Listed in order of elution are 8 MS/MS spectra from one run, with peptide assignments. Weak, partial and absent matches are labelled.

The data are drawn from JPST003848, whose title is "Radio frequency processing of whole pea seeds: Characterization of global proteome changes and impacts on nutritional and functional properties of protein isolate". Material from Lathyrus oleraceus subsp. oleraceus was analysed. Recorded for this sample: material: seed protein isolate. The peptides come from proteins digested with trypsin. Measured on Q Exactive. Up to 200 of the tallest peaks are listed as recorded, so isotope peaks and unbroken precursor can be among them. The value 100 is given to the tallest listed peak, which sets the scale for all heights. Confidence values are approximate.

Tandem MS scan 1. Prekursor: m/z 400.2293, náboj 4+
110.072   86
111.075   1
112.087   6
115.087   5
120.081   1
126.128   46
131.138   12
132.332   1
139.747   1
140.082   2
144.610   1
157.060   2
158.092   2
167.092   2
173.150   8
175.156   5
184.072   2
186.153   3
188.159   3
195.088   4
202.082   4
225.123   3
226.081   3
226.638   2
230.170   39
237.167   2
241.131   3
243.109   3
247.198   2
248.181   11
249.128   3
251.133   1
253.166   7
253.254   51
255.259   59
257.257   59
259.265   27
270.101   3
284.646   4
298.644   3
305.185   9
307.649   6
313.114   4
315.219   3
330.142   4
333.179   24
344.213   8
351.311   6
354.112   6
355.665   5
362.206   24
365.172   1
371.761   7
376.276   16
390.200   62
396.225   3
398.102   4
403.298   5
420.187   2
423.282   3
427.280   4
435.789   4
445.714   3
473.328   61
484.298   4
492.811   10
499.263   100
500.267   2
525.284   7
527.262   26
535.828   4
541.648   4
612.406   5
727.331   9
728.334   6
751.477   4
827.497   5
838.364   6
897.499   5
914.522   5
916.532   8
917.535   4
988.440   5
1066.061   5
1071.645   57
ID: [+229.1629]-CGHSNQLRPK[+229.1629] - 0.90
Neutral mass: 1596.888 Da
Labelled peaks: 499.263 -> a3 | 110.072 -> imm H | 390.200 -> b2 | 473.328 -> y2 | 1071.645 -> y7 | 126.128 -> tag reporter | 230.170 -> cleaved tag | 527.262 -> b3 | 362.206 -> a2 | 333.179 -> b1 | 376.276 -> y1 | 131.138 -> tag reporter | 492.811 -> y6 2+ | 305.185 -> a1 | 371.761 -> y4 2+ | 112.087 -> imm R-NH3 | 307.649 -> b4 2+ | 355.665 -> b5-H2O 2+ | 612.406 -> y3-NH3 | 435.789 -> y5 2+ | 195.088 -> int(GH) | 484.298 -> y6-NH3 2+ | 202.082 -> int(SN) | 427.280 -> y5-NH3 2+ | 330.142 -> int(SNQ) | 315.219 -> y3 2+ | 298.644 -> b4-H2O 2+ | 243.109 -> int(NQ) | 237.167 -> y2 2+ | 184.072 -> int(SN-H2O) | 167.092 -> int(GH-CO) | 420.187 -> b6-NH3 2+ | 500.267 -> a3 iso1 | 111.075 -> imm H iso1

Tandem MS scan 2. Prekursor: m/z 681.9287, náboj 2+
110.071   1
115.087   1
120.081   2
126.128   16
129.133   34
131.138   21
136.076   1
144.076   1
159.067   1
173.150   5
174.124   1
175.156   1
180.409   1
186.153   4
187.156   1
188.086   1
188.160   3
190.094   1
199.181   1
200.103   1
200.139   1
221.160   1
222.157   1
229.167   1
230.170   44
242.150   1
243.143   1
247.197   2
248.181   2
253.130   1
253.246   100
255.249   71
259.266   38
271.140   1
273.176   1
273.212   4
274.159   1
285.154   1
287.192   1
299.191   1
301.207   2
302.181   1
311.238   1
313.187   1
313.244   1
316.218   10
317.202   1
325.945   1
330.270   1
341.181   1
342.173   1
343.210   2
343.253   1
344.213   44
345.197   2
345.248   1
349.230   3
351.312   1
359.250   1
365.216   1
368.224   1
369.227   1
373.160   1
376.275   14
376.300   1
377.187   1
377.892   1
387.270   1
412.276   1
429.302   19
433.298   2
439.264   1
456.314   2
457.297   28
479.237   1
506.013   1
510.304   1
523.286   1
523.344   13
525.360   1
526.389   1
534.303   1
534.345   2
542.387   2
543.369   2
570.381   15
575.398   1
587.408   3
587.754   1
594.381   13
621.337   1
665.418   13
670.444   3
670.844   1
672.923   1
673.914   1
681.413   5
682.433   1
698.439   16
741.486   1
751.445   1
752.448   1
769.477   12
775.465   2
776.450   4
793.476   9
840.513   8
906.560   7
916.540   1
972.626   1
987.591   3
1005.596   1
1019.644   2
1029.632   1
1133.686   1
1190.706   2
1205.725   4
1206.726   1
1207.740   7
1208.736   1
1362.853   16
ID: (tmt)-NLLPS(-h2o)PPGK(tmt) - 0.85; alternatively none of these - 0.15
Mods: a TMT 6/10/11-plex tag on the N-terminus, dehydration on S5 and a TMT 6/10/11-plex tag on K9; Monoisotopic mass: 1361.8437 Da; Intensity explained: 42%; Taxon: Pisum sativum; Neutral mass: 1361.843 Da; Residues whose order the peaks leave open: P4-P7
Labelled peaks: 344.213 -> b1 | 230.170 -> cleaved tag | 129.133 -> tag reporter | 457.297 -> b2 | 131.138 -> tag reporter | 429.302 -> a2 | 1362.853 -> p | 126.128 -> tag reporter | 570.381 -> b3 | 376.275 -> y1 | 316.218 -> a1 | 793.476 -> y6 | 906.560 -> y7 | 776.450 -> y6-NH3 | 542.387 -> a3 | 775.465 -> y6-H2O | 1019.644 -> y8 | 433.298 -> y2 | 359.250 -> y1-NH3 | 672.923 -> p-H2O 2+

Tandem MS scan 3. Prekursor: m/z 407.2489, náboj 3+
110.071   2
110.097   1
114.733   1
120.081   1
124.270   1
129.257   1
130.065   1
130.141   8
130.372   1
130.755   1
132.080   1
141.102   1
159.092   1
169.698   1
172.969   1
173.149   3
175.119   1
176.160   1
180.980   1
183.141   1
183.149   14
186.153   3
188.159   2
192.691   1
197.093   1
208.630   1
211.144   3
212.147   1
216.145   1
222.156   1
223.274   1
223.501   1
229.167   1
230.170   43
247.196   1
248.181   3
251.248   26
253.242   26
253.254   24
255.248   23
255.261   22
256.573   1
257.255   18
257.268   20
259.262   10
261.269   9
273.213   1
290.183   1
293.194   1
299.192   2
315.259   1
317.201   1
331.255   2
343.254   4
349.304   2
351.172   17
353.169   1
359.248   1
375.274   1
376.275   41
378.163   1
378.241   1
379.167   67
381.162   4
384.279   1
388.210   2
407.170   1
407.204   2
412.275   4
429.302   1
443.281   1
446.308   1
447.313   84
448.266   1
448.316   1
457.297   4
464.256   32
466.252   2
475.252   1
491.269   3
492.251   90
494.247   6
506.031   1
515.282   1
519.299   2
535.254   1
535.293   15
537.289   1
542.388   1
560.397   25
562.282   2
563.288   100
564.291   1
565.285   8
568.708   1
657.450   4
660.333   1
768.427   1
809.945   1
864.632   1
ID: [+229.1629]-C[+45.9877]LAPLAK[+229.1629] - 0.90
Neutral mass: 1218.725 Da
Labelled peaks: 563.288 -> b3 | 492.251 -> b2 | 447.313 -> y2 | 379.167 -> b1 | 230.170 -> cleaved tag | 376.275 -> y1 | 464.256 -> a2 | 560.397 -> y3 | 351.172 -> a1 | 535.293 -> a3 | 183.149 -> int(PL-CO) | 130.141 -> tag reporter | 657.450 -> y4 | 211.144 -> int(PL) | 359.248 -> y1-NH3 | 429.302 -> y2-H2O | 542.388 -> y3-H2O | 448.316 -> y2 iso1 | 212.147 -> int(PL) iso1 | 564.291 -> b3 iso1

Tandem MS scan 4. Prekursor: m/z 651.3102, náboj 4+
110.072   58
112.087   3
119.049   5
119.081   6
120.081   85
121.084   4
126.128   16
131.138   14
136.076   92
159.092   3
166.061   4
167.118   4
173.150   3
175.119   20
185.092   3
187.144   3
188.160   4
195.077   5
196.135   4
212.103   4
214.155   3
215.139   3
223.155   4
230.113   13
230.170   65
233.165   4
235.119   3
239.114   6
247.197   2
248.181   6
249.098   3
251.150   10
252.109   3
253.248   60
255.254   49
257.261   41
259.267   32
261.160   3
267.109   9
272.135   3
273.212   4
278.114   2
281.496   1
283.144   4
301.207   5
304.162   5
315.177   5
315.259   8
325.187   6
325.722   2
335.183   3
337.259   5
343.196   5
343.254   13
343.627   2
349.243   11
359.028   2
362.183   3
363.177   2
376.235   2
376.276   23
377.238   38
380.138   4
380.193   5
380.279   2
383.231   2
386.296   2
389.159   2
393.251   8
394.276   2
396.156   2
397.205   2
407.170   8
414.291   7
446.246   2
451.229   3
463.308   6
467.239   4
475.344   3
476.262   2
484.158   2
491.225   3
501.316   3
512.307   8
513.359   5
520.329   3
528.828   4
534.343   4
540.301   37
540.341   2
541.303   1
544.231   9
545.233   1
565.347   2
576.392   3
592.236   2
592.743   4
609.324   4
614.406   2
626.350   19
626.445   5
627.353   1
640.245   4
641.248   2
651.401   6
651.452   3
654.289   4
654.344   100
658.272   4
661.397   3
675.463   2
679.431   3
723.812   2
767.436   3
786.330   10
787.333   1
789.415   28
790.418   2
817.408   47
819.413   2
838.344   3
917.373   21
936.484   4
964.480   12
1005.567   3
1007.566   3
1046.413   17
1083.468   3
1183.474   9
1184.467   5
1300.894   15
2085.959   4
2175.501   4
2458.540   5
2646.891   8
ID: [+229.1629]-FYNYFLTQLHEMQNHCER - 0.90
Taxon: Pisum sativum; Neutral mass: 2601.212 Da
Labelled peaks: 654.344 -> b3 | 136.076 -> imm Y | 120.081 -> imm F | 230.170 -> cleaved tag | 110.072 -> imm H | 817.408 -> b4 | 377.238 -> b1 | 540.301 -> b2 | 789.415 -> a4 | 917.373 -> y7 | 175.119 -> y1 | 626.350 -> a3 | 1046.413 -> y8 | 126.128 -> tag reporter | 131.138 -> tag reporter | 230.113 -> int(TQ) | 964.480 -> b5 | 349.243 -> a1 | 251.150 -> int(LH) | 786.330 -> y6 | 267.109 -> int(HE) | 1183.474 -> y9 | 544.231 -> y4 | 407.170 -> y3 | 512.307 -> a2 | 239.114 -> int(HE-CO) | 325.187 -> int(LTQ-H2O) | 380.193 -> int(LHE) | 343.196 -> int(LTQ) | 304.162 -> y2 | 223.155 -> int(LH-CO) | 233.165 -> int(FL-CO) | 212.103 -> int(TQ-H2O) | 658.272 -> y5 | 121.084 -> imm F iso1 | 936.484 -> a5 | 362.183 -> int(LHE-H2O) | 261.160 -> int(FL) | 249.098 -> int(HE-H2O) | 112.087 -> imm R-NH3 | 252.109 -> int(NH) | 215.139 -> int(LT) | 187.144 -> int(LT-CO) | 790.418 -> a4 iso1 | 278.114 -> int(YN) | 484.158 -> int(NHCE) | 592.236 -> y9 2+ | 389.159 -> y3-H2O | 541.303 -> b2 iso1 | 627.353 -> a3 iso1 | 787.333 -> y6 iso1 | 545.233 -> y4 iso1

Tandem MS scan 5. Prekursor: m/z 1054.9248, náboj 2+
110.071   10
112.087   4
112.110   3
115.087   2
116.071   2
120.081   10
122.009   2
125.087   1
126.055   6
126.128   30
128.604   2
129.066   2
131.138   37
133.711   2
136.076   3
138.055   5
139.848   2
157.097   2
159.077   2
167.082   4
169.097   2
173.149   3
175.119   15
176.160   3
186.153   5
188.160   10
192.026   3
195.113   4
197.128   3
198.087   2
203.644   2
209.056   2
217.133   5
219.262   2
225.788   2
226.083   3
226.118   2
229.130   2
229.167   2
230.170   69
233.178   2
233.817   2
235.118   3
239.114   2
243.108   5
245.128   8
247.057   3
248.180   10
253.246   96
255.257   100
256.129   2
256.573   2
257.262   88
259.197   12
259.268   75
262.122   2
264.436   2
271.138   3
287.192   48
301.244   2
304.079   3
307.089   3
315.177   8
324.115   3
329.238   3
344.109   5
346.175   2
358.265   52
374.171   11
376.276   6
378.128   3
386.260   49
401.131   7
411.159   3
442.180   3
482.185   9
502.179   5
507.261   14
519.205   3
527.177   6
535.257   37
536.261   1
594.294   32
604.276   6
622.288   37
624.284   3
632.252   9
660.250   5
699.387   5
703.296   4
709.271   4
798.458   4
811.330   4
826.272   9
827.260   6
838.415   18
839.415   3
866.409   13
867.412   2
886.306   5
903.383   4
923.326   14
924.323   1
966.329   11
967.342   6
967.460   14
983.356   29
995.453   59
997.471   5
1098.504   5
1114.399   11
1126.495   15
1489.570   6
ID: [+229.1629]-GVC[+45.9877]SPFEMPPC[+45.9877]GTSAC[+45.9877]R - 0.90
Neutral mass: 2107.835 Da
Labelled peaks: 230.170 -> cleaved tag | 995.453 -> b7 | 358.265 -> a2 | 386.260 -> b2 | 287.192 -> b1 | 131.138 -> tag reporter | 535.257 -> b3 | 622.288 -> b4 | 594.294 -> a4 | 126.128 -> tag reporter | 983.356 -> y9 | 838.415 -> a6 | 175.119 -> y1 | 1126.495 -> b8 | 967.460 -> a7 | 507.261 -> a3 | 866.409 -> b6 | 259.197 -> a1 | 966.329 -> y9-NH3 | 1114.399 -> y10 | 374.171 -> int(PFE) | 120.081 -> imm F | 482.185 -> y4 | 401.131 -> int(PPC[+45.9877]G) | 604.276 -> b4-H2O | 502.179 -> int(PPC[+45.9877]GT) | 1098.504 -> a8 | 886.306 -> y8 | 344.109 -> int(PPC[+45.9877]) | 112.087 -> imm R-NH3 | 324.115 -> y2 | 307.089 -> y2-NH3 | 378.128 -> y3-NH3 | 304.079 -> int(PC[+45.9877]G) | 839.415 -> a6 iso1 | 867.412 -> b6 iso1 | 536.261 -> b3 iso1

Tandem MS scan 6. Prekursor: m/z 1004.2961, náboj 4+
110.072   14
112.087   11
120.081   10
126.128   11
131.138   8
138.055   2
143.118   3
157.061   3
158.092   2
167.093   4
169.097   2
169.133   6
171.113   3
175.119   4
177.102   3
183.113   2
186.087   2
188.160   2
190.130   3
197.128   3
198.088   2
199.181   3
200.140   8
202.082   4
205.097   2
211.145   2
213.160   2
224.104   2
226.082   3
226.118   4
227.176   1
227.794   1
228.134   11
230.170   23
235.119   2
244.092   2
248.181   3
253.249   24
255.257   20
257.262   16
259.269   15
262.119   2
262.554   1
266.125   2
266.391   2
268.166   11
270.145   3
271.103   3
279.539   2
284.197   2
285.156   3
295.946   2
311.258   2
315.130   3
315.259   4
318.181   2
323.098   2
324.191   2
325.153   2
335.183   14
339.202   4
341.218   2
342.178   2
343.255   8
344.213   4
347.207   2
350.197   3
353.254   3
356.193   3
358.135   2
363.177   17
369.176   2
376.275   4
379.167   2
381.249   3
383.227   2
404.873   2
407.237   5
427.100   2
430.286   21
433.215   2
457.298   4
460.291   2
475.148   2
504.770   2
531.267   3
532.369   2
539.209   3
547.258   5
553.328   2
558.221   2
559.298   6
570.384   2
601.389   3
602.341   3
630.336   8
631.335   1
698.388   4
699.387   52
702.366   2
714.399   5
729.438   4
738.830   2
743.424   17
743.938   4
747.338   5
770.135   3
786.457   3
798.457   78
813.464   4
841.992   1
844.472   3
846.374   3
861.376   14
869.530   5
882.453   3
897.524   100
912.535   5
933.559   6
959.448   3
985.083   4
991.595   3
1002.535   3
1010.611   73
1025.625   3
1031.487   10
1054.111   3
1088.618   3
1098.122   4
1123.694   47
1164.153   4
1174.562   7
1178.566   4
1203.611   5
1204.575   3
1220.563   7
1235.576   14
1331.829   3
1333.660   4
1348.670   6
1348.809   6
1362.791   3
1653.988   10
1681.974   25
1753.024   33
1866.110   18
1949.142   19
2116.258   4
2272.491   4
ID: (tmt)-LSPGDVVIIPAGHPVAITASSN(deam)LNLLAFGINAENNER - 0.20; alternatively (tmt)-LSPGDVVIIPAGHPVAITASSNLN(deam)LLAFGINAENNER - 0.05; alternatively (tmt)-LSPGDVVIIPAGHPVAITASSNLNLLAFGINAEN(deam)NER - 0.05; alternatively (tmt)-LSPGDVVIIPAGHPVAITASSNLNLLAFGIN(deam)AENNER - 0.05; alternatively none of these - 0.65
Neutral mass: 4013.155 Da
Labelled peaks (best match): 897.524 -> b7 | 798.457 -> b6 | 1010.611 -> b8 | 699.387 -> b5 | 1123.694 -> b9 | 1753.024 -> b16 | 1681.974 -> b15 | 230.170 -> cleaved tag | 430.286 -> b2 | 1949.142 -> b18-H2O | 1866.110 -> b17 | 363.177 -> int(PAGH) | 110.072 -> imm H | 126.128 -> tag reporter | 228.134 -> int(LN) | 268.166 -> int(PVA) | 112.087 -> imm R-NH3 | 1653.988 -> a15 | 120.081 -> imm F | 131.138 -> tag reporter | 343.255 -> b1 | 200.140 -> int(LN-CO) | 933.559 -> b17 2+ | 1348.809 -> b12 | 559.298 -> int(PAGHPV) | 169.133 -> int(PV-CO) | 869.530 -> a7 | 339.202 -> int(IPAG) | 226.118 -> int(PAG) | 175.119 -> y1 | 315.259 -> a1 | 1164.153 -> b22 2+ | 315.130 -> int(NAE) | 177.102 -> int(FG-CO) | 197.128 -> int(PV) | 846.374 -> y7 | 1054.111 -> b20-H2O 2+ | 226.082 -> int(EN-H2O) | 959.448 -> y8 | 285.156 -> int(GIN) | 381.249 -> int(PVAI) | 356.193 -> int(GINA) | 171.113 -> int(VA) | 199.181 -> int(II-CO) | 143.118 -> int(VA-CO) | 186.087 -> int(NA) | 341.218 -> int(LNL) | 358.135 -> int(ENN) | 266.125 -> int(AGH) | 369.176 -> int(PGDV) | 169.097 -> int(PA) | 235.119 -> int(HP) | 205.097 -> int(FG) | 244.092 -> int(EN) | 318.181 -> int(FGI) | 284.197 -> int(VAI) | 158.092 -> y1-NH3 | 213.160 -> int(VI) | 211.145 -> int(IP) | 227.176 -> int(II)

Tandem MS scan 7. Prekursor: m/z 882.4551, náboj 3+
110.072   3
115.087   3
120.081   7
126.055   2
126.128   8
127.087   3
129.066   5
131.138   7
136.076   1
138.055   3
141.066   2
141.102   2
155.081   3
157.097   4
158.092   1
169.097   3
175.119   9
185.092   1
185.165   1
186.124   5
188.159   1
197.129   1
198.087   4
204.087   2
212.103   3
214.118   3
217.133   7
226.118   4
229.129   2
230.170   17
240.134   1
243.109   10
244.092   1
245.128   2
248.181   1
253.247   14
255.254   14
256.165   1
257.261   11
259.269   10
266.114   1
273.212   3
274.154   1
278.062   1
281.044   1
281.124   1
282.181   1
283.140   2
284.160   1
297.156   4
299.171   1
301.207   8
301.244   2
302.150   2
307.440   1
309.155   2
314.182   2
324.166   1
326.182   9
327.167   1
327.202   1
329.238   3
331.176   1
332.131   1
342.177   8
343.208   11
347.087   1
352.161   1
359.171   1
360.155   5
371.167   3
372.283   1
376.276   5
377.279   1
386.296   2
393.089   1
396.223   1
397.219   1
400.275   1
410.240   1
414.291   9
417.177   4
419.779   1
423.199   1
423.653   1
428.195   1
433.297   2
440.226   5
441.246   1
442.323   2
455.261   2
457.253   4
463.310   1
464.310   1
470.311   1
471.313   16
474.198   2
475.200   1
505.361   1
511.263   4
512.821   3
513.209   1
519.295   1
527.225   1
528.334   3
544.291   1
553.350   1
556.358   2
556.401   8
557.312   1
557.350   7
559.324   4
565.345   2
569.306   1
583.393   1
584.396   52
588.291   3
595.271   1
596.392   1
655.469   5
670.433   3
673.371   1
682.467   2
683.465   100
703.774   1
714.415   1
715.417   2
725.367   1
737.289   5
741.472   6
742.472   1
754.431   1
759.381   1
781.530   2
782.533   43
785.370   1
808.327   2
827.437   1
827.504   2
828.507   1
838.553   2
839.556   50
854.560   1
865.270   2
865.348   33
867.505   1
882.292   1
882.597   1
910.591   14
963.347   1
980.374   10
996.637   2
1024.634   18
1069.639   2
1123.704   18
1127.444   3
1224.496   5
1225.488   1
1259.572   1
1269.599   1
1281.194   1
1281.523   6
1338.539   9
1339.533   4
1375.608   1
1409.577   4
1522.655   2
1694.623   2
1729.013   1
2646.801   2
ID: [+229.1629]-AIGLVVGANVLAGGPFDGAC[+45.9877]MNPAR - 0.90
Taxon: Pisum sativum; Neutral mass: 2644.343 Da
Labelled peaks: 683.465 -> b5 | 584.396 -> b4 | 839.556 -> b7 | 782.533 -> b6 | 865.348 -> y8 | 1123.704 -> b10 | 1024.634 -> b9 | 230.170 -> cleaved tag | 471.313 -> b3 | 910.591 -> b8 | 343.208 -> y3 | 980.374 -> y9 | 243.109 -> int(GAN) | 1338.539 -> y13 | 414.291 -> b2 | 326.182 -> y3-NH3 | 175.119 -> y1 | 342.177 -> int(VGAN) | 556.401 -> a4 | 126.128 -> tag reporter | 301.207 -> b1 | 217.133 -> int(PF-CO) | 120.081 -> imm F | 131.138 -> tag reporter | 1281.523 -> y12 | 360.155 -> int(PFD) | 186.124 -> int(NV-CO) | 129.066 -> int(GA) | 655.469 -> a5 | 737.289 -> y6 | 1224.496 -> y11 | 440.226 -> y4-NH3 | 1339.533 -> y13 iso1 | 1409.577 -> y14 | 157.097 -> int(VG) | 457.253 -> y4 | 417.177 -> int(GPFD) | 1127.444 -> y10 | 273.212 -> a1 | 588.291 -> y5 | 127.087 -> int(GP-CO) | 155.081 -> int(GP) | 214.118 -> int(NV) | 169.097 -> int(PA) | 212.103 -> int(NP) | 386.296 -> a2 | 996.637 -> a9 | 283.140 -> int(NPA) | 245.128 -> int(PF) | 808.327 -> y7 | 1522.655 -> y15 | 141.102 -> int(PA-CO) | 229.129 -> y4 2+ | 302.150 -> int(GPF) | 963.347 -> y9-NH3 | 158.092 -> y1-NH3 | 244.092 -> int(DGA) | 882.597 -> a8 | 327.202 -> int(NVL) | 278.062 -> int(GAC[+45.9877]) | 299.171 -> int(LAGG) | 256.165 -> int(VVG) | 359.171 -> int(GGPF) | 393.089 -> int(DGAC[+45.9877]) | 281.044 -> int(C[+45.9877]M)

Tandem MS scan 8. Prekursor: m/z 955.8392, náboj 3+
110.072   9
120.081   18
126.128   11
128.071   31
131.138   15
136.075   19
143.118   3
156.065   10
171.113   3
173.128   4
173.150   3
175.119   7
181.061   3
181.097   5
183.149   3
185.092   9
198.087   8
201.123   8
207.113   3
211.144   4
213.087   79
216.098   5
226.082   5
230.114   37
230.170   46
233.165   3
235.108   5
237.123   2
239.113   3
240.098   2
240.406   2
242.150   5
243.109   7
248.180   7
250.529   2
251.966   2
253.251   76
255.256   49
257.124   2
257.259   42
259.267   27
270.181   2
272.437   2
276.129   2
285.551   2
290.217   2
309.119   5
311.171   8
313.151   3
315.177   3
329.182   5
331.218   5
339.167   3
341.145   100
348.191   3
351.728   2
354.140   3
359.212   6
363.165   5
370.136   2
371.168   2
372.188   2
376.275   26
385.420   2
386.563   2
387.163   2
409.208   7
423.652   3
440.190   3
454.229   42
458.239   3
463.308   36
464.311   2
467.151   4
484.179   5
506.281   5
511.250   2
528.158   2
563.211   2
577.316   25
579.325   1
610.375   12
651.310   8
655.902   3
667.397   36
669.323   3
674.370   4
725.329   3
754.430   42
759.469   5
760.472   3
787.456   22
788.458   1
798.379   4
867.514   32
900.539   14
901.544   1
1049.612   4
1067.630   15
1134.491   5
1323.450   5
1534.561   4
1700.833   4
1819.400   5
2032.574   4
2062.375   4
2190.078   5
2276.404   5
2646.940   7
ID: none found
Neutral mass: 2864.496 Da